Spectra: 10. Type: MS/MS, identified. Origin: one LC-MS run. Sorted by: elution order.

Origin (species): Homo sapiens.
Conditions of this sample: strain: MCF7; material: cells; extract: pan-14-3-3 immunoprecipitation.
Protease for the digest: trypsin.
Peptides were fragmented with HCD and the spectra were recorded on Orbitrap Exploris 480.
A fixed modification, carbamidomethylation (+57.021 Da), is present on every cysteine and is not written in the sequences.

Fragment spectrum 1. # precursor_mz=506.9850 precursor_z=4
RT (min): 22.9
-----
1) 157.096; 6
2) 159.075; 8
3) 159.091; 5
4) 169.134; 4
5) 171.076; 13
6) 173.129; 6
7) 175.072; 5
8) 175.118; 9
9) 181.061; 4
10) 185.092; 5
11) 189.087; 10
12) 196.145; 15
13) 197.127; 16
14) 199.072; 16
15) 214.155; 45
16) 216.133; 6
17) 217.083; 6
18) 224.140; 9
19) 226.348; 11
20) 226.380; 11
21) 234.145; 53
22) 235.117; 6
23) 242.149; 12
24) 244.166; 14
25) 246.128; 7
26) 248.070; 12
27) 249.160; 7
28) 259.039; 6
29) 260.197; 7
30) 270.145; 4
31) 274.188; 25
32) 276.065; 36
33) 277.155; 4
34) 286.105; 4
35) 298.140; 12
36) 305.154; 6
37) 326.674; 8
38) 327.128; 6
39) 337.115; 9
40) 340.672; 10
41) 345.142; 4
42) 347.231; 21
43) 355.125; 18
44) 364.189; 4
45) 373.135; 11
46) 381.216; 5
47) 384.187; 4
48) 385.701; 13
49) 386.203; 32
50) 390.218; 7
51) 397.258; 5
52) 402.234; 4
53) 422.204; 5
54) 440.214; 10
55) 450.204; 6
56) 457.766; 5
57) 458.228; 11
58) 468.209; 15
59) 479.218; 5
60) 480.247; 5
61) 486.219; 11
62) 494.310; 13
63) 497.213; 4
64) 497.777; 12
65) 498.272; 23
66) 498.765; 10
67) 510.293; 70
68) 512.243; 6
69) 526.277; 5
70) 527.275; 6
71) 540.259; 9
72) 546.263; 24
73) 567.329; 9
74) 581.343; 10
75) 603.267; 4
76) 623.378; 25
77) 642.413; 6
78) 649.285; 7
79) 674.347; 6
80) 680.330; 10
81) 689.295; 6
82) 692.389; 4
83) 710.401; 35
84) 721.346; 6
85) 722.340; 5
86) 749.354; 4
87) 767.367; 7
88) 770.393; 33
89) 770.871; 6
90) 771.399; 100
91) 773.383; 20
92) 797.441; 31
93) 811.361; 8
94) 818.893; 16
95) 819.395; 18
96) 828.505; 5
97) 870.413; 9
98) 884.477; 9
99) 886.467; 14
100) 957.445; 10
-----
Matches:
1. DCLPEREPASCESPHLK (90%)
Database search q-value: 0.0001
Peak annotations:
- a2, 248.070
- y2, 260.197
- b2, 276.065
- y3, 397.258
- y4, 494.310
- y14+++, 546.263
- y5, 581.343
- y14++, 818.893
- y14++ isotope, 819.395
- y7, 870.413
- y8, 957.445
Likely also present: ESSSIYISK/2 at m/z 507.26, with b2 217.083, y2 234.145, y3 347.231, y4 510.293, y5 623.378, y7 797.441, y8 884.477

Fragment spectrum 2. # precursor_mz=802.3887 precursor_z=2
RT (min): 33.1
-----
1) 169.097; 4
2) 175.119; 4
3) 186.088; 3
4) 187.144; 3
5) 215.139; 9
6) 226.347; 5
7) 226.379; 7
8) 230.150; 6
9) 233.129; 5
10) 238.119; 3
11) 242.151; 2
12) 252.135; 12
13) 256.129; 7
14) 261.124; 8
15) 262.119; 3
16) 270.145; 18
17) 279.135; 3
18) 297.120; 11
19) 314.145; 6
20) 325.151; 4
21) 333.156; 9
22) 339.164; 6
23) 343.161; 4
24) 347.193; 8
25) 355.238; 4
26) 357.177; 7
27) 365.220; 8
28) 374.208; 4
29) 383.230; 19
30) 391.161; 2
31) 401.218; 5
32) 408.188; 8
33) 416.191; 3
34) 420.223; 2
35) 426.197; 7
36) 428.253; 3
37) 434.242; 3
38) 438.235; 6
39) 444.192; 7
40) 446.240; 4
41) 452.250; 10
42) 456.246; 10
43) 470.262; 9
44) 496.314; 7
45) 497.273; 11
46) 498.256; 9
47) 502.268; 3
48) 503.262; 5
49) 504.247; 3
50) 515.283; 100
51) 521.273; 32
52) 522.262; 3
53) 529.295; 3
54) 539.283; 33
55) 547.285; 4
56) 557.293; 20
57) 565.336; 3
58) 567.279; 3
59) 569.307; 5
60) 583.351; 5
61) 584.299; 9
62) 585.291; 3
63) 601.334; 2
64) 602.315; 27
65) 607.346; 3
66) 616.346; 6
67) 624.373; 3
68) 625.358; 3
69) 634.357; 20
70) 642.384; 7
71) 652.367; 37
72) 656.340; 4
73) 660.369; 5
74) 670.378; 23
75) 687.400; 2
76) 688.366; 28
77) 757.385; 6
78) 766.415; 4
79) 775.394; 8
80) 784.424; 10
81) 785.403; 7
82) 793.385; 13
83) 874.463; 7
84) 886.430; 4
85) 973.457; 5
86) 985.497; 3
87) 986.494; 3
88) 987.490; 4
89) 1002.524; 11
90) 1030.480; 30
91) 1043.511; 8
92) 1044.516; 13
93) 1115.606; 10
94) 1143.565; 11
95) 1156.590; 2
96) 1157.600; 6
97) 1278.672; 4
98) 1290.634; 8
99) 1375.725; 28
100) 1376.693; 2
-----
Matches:
1. QGQFLGSETSPAPER (90%)
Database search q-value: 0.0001
Peak annotations:
- y1, 175.119
- b2, 186.088
- b3-NH3, 297.120
- b3, 314.145
- y3, 401.218
- b4-NH3, 444.192
- y5, 569.307
- y6, 656.340
- y7, 757.385
- p-H2O++, 793.385
- y8, 886.430
- y9, 973.457
- y10, 1030.480
- y11, 1143.565
- y12, 1290.634

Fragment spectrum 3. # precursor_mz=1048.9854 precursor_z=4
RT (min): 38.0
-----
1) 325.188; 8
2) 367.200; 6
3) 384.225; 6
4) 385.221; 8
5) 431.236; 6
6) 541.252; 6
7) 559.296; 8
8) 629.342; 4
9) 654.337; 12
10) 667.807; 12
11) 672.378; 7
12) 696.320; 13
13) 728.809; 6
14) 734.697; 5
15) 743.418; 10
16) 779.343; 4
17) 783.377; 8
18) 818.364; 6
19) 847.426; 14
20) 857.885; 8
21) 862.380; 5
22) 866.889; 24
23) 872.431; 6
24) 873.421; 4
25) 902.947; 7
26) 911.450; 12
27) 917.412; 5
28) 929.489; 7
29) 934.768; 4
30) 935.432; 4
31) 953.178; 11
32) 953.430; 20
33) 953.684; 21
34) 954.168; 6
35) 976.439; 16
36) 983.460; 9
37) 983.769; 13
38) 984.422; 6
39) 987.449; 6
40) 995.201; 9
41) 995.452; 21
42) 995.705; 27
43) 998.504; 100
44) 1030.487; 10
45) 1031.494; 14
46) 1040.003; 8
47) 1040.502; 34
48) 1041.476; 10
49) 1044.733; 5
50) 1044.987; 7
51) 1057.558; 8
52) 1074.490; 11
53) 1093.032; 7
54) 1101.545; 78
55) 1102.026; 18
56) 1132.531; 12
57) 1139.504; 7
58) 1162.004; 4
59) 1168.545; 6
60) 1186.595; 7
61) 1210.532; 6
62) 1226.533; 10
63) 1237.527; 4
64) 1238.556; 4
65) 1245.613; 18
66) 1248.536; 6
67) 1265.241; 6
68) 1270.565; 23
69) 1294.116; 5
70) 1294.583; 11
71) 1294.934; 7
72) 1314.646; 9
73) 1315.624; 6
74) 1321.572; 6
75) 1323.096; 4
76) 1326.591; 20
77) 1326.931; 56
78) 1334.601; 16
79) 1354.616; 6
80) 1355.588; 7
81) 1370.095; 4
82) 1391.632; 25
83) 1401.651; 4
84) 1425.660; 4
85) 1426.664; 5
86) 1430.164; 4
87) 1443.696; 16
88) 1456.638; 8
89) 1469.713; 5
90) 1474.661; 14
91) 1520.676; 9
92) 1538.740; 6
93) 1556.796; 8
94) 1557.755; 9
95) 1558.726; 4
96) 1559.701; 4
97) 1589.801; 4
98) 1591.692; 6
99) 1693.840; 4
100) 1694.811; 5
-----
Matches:
1. SKPAPSESAGYGIPLKDGDEKTDEEAEGPYSDNEMLTHK (90%)
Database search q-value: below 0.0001
Peak annotations:
- b4-NH3, 367.200
- b4, 384.225
- y3, 385.221
- y5, 629.342
- y11++, 667.807
- y12++, 696.320
- y7, 872.431
- b27+++, 934.768
- y26+++, 983.460
- y8, 987.449
- y37++++, 995.201
- y37++++ isotope, 995.452
- y37++++ 2nd isotope, 995.705
- b30+++, 1040.502
- p-NH3++++, 1044.733
- p-NH3++++ isotope, 1044.987
- y9, 1074.490
- b12, 1132.531
- y20++, 1162.004
- y21-H2O++, 1210.532
- y10, 1237.527
- b13, 1245.613
- y35+++, 1270.565
- y37+++, 1326.591
- y37+++ isotope, 1326.931
- y11, 1334.601
- y12, 1391.632
- b27++, 1401.651
- b28++, 1430.164
- y26++, 1474.661
- y13, 1520.676
- y28++, 1559.701
- y14, 1591.692

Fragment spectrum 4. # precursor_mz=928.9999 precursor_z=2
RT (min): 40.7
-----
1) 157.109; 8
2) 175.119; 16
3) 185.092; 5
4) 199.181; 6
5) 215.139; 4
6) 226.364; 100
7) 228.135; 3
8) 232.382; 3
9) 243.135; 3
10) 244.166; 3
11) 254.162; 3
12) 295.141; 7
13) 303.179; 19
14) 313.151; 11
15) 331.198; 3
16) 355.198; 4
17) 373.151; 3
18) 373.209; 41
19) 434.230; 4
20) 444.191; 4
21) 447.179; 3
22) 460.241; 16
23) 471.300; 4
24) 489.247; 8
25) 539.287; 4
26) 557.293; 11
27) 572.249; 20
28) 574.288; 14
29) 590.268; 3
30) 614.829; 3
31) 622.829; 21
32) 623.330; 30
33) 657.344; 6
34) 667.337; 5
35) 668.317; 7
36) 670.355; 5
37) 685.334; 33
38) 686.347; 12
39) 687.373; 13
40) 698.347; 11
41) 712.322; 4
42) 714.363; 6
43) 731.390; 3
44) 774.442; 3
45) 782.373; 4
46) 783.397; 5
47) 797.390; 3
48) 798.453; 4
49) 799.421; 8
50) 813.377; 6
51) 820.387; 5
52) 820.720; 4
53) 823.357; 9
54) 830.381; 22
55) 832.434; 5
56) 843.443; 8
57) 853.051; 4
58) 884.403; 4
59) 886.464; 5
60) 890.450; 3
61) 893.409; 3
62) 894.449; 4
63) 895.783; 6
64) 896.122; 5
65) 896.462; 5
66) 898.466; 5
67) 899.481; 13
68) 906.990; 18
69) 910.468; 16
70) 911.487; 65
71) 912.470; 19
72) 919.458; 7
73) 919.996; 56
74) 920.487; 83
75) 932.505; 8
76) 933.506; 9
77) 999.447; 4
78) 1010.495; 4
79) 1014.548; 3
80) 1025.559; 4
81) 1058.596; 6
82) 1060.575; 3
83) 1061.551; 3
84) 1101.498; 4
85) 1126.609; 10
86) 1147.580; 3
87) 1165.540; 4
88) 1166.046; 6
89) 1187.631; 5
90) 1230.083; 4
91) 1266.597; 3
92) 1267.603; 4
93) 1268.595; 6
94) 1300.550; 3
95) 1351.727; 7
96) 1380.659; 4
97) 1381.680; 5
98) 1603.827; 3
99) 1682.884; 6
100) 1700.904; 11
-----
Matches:
1. RPVTSEELLTPGAPYAR (99%)
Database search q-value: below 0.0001
Peak annotations:
- y1-H2O, 157.109
- y1, 175.119
- b2, 254.162
- y4-NH3, 489.247
- b6, 670.355
- y7-NH3, 714.363
- y7, 731.390
- b7-NH3, 782.373
- y8, 832.434
- b8, 912.470
- p-H2O++, 919.996
- p-NH3++, 920.487
- b9, 1025.559
- y10, 1058.596
- b10, 1126.609
- y11, 1187.631
- b13, 1351.727
- y15, 1603.827
- b16, 1682.884
- y16, 1700.904

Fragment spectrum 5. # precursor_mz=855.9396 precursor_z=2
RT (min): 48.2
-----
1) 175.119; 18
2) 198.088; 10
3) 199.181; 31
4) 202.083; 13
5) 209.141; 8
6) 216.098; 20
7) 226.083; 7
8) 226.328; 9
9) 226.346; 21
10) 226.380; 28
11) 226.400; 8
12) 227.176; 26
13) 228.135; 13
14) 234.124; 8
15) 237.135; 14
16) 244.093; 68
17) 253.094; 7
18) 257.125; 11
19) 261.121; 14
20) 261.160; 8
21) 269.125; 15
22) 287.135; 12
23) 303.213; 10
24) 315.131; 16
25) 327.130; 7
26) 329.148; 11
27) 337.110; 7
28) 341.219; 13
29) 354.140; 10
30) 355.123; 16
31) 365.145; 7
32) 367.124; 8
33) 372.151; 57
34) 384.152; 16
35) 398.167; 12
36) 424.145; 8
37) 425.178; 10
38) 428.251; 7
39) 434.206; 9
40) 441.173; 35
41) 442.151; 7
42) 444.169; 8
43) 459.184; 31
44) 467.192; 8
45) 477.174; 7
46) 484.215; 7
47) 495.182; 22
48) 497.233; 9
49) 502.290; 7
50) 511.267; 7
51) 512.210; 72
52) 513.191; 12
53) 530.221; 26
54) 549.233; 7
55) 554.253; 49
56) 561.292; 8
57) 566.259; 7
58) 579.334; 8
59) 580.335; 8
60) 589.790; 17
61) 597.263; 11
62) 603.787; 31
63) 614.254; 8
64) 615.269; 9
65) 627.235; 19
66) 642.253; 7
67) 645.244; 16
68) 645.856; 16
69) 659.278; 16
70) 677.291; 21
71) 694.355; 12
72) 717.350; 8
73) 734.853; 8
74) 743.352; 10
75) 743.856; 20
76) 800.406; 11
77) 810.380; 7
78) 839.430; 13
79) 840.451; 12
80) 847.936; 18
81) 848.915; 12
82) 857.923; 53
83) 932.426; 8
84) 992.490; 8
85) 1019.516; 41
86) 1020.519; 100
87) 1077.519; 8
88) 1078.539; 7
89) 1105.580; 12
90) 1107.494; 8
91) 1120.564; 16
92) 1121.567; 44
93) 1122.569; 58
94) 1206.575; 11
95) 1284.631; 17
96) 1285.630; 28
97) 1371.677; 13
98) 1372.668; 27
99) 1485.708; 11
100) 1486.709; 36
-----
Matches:
1. ILNSYTPIDDFEKR (90%)
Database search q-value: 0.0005
Peak annotations:
- y1, 175.119
- a2, 199.181
- b2, 227.176
- y2, 303.213
- b3, 341.219
- b4, 428.251
- y5, 694.355
- y8, 1019.516
- y9, 1120.564

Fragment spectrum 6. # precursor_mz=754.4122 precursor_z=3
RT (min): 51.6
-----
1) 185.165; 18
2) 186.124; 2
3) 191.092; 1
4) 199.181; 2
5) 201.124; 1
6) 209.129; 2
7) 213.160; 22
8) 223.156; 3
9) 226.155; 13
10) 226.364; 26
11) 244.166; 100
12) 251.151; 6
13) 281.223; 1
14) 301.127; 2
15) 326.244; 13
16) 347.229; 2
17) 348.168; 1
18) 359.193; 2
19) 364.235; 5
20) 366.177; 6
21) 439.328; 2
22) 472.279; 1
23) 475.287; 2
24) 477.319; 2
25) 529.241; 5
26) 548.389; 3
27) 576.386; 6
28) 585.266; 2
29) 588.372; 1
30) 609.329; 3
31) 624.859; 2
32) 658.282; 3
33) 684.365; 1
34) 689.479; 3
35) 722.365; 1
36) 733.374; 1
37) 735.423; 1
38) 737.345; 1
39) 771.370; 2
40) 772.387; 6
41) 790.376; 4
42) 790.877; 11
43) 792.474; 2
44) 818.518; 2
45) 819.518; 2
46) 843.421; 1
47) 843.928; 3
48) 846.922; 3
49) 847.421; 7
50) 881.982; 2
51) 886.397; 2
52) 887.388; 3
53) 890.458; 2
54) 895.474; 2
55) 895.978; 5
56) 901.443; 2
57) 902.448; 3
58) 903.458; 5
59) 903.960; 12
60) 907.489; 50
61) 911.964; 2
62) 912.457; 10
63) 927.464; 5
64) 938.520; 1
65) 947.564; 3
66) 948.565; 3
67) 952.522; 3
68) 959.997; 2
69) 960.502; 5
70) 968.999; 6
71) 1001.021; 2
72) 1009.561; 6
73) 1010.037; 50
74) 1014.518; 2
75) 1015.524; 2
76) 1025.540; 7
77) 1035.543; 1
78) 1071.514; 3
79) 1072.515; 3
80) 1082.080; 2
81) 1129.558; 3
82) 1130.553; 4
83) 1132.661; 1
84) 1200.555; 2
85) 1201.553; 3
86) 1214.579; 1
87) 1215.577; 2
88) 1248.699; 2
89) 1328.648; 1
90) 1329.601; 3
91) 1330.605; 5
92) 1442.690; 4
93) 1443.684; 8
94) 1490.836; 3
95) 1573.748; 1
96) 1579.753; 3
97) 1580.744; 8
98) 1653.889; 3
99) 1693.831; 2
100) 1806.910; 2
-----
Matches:
1. VLLLHLEEGKDLEYHLDPK (99%)
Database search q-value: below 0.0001
Peak annotations:
- a2, 185.165
- b2, 213.160
- y2-H2O, 226.155
- y2, 244.166
- b3, 326.244
- y3, 359.193
- internal LLH, 364.235
- internal HLD, 366.177
- b4, 439.328
- y4, 472.279
- internal LLLH, 477.319
- internal YHLD, 529.241
- a5, 548.389
- b5, 576.386
- y5, 609.329
- b6, 689.479
- y12++, 722.365
- y6, 772.387
- b7, 818.518
- b7 isotope, 819.518
- y14++, 843.421
- y14++ isotope, 843.928
- b15++, 895.474
- y7, 901.443
- y15++, 911.964
- b8, 947.564
- b8 isotope, 948.565
- y16-NH3++, 959.997
- b17-NH3++, 1001.021
- y8, 1014.518
- y8 isotope, 1015.524
- y9, 1129.558
- b10, 1132.661
- y12, 1443.684

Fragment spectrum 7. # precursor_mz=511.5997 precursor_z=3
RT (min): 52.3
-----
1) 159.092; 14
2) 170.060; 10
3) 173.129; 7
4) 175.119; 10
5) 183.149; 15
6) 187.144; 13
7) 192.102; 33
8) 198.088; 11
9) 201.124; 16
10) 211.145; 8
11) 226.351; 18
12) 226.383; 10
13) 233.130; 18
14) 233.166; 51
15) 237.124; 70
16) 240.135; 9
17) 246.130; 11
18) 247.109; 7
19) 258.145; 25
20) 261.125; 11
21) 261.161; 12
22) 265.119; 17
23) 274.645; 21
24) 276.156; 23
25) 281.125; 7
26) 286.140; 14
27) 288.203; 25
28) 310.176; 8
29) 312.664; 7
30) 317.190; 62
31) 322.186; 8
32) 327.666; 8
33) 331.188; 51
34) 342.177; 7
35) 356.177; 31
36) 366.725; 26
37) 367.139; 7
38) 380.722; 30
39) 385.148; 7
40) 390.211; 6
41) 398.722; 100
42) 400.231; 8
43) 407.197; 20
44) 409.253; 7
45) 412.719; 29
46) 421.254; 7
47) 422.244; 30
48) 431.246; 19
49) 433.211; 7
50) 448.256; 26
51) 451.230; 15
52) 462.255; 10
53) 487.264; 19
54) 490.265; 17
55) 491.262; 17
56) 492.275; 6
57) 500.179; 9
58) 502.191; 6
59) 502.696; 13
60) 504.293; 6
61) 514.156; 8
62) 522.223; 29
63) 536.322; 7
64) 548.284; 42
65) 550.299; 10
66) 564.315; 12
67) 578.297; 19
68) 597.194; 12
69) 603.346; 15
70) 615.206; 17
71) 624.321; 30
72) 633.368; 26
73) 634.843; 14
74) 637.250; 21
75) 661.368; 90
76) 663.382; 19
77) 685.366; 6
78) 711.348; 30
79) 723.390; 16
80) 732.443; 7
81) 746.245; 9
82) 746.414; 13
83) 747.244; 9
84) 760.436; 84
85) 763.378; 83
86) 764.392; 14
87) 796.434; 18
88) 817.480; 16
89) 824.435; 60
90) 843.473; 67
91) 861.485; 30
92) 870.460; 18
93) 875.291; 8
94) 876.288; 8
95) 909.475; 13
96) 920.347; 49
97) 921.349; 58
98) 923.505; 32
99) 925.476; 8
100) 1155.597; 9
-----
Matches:
1. YTIGDIFVHSPQR (90%)
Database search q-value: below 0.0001
Peak annotations:
- y1, 175.119
- a2, 237.124
- b2-H2O, 247.109
- b2, 265.119
- y5++, 312.664
- y3, 400.231
- y4, 487.264
- y8++, 492.275
- y10++, 578.297
- y5, 624.321
- y11++, 634.843
- y12++, 685.366
- y6, 723.390
- y7, 870.460
- b8, 909.475
- y10, 1155.597

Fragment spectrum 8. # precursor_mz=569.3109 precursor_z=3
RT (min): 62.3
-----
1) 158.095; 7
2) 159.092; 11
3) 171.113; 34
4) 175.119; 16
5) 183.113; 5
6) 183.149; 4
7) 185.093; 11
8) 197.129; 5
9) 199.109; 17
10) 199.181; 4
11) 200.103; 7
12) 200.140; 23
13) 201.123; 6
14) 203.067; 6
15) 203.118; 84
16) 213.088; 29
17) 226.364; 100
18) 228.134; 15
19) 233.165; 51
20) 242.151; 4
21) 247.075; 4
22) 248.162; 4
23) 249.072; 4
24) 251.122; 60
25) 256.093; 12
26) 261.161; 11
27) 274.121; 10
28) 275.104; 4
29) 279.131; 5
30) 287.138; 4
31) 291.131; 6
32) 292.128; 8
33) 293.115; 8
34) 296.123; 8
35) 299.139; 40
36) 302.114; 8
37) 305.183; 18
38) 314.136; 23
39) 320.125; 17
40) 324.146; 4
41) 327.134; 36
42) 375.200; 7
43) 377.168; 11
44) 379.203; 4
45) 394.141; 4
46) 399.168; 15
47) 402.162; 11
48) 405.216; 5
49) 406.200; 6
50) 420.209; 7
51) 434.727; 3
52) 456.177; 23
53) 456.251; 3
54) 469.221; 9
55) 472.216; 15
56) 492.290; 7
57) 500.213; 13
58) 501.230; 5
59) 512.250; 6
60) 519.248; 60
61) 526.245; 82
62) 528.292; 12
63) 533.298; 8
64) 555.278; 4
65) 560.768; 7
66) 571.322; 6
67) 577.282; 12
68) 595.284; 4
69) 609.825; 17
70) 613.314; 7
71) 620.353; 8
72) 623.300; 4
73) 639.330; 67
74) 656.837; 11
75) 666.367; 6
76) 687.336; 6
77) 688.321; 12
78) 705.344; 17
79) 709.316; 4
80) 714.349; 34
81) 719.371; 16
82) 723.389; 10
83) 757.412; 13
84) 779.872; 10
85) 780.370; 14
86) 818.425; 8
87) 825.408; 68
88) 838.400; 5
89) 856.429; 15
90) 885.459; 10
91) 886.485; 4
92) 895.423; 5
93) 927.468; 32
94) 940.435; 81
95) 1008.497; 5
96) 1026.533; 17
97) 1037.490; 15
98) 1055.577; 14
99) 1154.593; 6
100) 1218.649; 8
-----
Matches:
1. FINLYGLQHQGIFR (90%)
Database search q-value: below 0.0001
Peak annotations:
- y1-NH3, 158.095
- y1, 175.119
- a2, 233.165
- b2, 261.161
- b3, 375.200
- y7-NH3++, 434.727
- y4, 492.290
- y9++, 528.292
- y10++, 609.825
- y5, 620.353
- y11++, 666.367
- y12++, 723.389
- y6, 757.412
- y7, 885.459
- y9, 1055.577
- y10, 1218.649
Likely also present: TPDWLGYMR/2 at m/z 569.77, with b2 199.109, b3 314.136, y3 469.221, b4 500.213, y4 526.245, y5 639.330, y6 825.408, y7 940.435, y8 1037.490

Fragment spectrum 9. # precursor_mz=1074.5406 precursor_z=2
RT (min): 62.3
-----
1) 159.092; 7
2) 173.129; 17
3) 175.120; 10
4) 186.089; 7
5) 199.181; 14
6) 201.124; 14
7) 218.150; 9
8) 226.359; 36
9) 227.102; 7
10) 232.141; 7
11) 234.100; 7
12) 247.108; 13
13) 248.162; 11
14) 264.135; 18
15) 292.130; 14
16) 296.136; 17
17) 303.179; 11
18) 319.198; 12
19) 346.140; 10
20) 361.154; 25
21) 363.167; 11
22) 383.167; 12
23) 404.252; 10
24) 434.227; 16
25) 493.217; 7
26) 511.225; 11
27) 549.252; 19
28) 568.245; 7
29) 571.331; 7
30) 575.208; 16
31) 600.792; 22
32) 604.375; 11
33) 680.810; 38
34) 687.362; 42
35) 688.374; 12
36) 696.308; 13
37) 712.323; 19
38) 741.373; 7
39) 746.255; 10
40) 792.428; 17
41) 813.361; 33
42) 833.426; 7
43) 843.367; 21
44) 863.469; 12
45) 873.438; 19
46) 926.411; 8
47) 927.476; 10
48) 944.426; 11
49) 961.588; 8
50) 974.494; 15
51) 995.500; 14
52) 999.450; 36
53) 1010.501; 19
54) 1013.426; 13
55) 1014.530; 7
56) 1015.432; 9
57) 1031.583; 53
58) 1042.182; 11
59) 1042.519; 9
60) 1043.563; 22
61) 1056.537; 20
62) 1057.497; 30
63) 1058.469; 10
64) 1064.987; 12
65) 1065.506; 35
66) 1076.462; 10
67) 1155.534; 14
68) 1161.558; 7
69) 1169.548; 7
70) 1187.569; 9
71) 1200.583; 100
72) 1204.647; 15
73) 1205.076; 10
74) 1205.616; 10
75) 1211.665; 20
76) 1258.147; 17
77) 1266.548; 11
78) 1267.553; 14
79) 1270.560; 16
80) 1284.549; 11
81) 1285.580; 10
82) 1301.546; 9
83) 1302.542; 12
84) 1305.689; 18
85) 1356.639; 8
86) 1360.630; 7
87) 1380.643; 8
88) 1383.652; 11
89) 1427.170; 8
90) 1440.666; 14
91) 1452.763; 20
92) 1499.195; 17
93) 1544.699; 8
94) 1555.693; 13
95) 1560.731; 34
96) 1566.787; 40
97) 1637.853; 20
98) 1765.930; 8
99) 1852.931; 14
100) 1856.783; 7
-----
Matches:
1. GTHSQGQFTMPLAGMSLGSLK (90%)
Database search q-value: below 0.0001
Peak annotations:
- b3, 296.136
- b4, 383.167
- y4, 404.252
- b5-H2O, 493.217
- b5, 511.225
- b6, 568.245
- y6, 604.375
- b7, 696.308
- y8, 792.428
- b8, 843.367
- y9, 863.469
- b9-H2O, 926.411
- b9, 944.426
- y19++, 995.500
- y12, 1204.647
- y13, 1305.689
- b13, 1356.639
- y14, 1452.763
- b15, 1544.699
- y16, 1637.853
- y18, 1852.931

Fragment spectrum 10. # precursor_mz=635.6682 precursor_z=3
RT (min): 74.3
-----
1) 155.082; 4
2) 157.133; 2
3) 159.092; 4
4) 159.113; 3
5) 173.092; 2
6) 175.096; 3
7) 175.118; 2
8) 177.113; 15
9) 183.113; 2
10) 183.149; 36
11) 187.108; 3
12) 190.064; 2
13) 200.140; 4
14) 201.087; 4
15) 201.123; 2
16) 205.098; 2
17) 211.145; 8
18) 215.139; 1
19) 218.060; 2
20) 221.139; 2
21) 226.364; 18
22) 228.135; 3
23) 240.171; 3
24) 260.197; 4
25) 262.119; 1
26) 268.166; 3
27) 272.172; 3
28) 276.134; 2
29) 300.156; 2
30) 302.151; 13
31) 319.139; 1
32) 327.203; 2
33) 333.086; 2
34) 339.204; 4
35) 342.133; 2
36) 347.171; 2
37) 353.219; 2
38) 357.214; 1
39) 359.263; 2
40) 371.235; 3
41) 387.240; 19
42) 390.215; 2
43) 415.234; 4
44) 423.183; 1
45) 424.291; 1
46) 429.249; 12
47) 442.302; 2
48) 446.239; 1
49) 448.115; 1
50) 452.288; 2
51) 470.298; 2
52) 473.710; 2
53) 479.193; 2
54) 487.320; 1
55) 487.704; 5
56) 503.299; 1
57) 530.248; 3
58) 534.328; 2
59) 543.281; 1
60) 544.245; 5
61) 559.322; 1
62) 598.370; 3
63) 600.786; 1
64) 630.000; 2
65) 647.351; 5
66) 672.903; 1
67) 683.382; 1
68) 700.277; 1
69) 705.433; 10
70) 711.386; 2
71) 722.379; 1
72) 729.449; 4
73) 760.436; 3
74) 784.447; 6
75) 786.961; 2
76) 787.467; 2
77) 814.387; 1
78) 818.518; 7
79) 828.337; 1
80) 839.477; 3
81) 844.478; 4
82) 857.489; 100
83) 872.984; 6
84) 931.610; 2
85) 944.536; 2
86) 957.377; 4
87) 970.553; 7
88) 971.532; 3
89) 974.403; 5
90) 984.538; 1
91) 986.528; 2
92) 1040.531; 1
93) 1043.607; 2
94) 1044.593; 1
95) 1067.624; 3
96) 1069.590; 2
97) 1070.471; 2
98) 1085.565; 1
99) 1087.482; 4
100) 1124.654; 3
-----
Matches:
1. CGDDLRQELLAFQVLK (99%)
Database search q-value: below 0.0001
Peak annotations:
- a2, 190.064
- b2, 218.060
- y2, 260.197
- b3, 333.086
- y6++, 353.219
- y3, 359.263
- b7++, 423.183
- b4, 448.115
- y4-NH3, 470.298
- b8-NH3++, 479.193
- y4, 487.320
- b8++, 487.704
- b9++, 544.245
- b10++, 600.786
- p-NH3+++, 630.000
- y11++, 672.903
- b6-NH3, 700.277
- y6, 705.433
- y12++, 729.449
- y13++, 786.961
- y13++ isotope, 787.467
- b14-H2O++, 814.387
- y7, 818.518
- b7-NH3, 828.337
- y14++, 844.478
- y15++, 872.984
- y8, 931.610
- b8-NH3, 957.377
- b8, 974.403
- y9-NH3, 1043.607
- b9-NH3, 1070.471
- b9, 1087.482